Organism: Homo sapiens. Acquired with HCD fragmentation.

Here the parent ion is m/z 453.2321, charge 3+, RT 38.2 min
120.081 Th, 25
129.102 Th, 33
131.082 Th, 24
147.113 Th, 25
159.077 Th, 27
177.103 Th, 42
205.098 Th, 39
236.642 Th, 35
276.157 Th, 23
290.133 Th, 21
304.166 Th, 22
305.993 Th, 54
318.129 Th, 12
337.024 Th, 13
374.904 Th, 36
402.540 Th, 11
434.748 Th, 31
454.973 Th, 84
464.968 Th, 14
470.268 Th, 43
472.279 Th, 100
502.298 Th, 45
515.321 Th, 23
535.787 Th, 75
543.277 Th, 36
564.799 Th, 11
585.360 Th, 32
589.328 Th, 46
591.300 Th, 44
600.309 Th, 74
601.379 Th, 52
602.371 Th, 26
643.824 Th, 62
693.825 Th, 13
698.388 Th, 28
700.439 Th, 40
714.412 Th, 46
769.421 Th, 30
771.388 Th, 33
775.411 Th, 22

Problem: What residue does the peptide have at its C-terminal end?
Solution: K = lysine.

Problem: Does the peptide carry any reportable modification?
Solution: Nope.

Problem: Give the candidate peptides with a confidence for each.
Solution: ASEMAVAHALTEK
Assignment confidence: 0.99
Alternative assignments: none in contention

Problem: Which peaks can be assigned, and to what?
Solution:
y1-18 129.102
a2 131.082
y1 147.113
b2 159.077
y4-18^2+ 236.642
y2 276.157
y8^2+ 434.748
y9^2+ 470.268
y4-18 472.279
y10^2+ 535.787
y11-18^2+ 591.300
y11^2+ 600.309
y12^2+ 643.824
y6 698.388
y7 769.421